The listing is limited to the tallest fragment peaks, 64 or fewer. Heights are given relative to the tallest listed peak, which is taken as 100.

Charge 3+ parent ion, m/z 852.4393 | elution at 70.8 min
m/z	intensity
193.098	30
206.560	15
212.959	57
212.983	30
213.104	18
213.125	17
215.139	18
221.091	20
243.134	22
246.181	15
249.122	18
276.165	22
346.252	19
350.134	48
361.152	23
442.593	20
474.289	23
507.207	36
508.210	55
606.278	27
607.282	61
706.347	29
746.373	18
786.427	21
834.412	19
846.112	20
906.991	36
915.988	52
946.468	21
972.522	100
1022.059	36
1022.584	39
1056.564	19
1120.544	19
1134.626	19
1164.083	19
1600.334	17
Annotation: 276.165 = y2, 786.427 = y6, 915.988 = y16++, 972.522 = y17++, 1022.059 = y18++, 221.091 = b2, 350.134 = b3, 906.991 = y16-H2O++, 193.098 = a2
Assignment: GYEYVLEPSPVPLPLDRPQETR
Posterior probability: 0.90
Other candidates: none found
Modifications: none | Theoretical neutral mass: 2554.3068 Da | Mass error: -4.2 ppm | Share of listed intensity explained: 34% | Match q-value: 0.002 | Protein match: RCC1-like G exchanging factor-like protein (RCC1L, A0AAA9SWQ5) | Location: 154-175 | Taxon: Bos taurus | Neutral mass: 2554.296 Da | Residues the ladder does not order: G1-Y2, E7-D16, R17-E20, T21-R22

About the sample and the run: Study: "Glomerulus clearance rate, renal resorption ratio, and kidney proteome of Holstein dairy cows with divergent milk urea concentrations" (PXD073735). This one is from Bos taurus. The sample: strain: German Holstein; material: kidney cortex and medulla; medium: total mixed ration, 15% crude protein. The digest was prepared with trypsin. Recorded on Q Exactive HF.